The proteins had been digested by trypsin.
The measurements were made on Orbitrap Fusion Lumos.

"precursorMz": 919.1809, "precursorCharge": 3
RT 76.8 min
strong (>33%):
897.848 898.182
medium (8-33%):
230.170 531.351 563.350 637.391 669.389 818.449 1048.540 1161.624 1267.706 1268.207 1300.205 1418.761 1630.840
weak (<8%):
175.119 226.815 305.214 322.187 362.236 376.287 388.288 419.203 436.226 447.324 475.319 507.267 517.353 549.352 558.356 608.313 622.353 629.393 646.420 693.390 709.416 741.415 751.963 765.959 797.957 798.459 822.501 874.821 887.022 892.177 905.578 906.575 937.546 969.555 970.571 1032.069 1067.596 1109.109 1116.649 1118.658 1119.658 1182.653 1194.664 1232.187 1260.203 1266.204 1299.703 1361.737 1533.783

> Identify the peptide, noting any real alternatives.
[TMTpro]-GLM[Oxidation]AK[TMTpro]PDGSIIETPITANFR [99%]

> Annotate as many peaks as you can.
y1 175.119; tag ion 305.214; y2 322.187; b1 362.236; y3-NH3 419.203; y3 436.226; a2 447.324; b2 475.319; y4 507.267; b3-CH4SO 558.356; b5^2 563.350; y5 608.313; b3 622.353; b4-CH4SO 629.393; b7^2 669.389; b4 693.390; b9^2 741.415; b10^2 797.957; b10^2+i 798.459; y7 818.449; parent-CH4SO^3 897.848; parent-CH4SO^3+i 898.182; y16^2 1032.069; y9 1048.540; y17^2 1067.596; y10 1161.624; y12 1361.737; y13 1418.761; y14 1533.783; y15 1630.840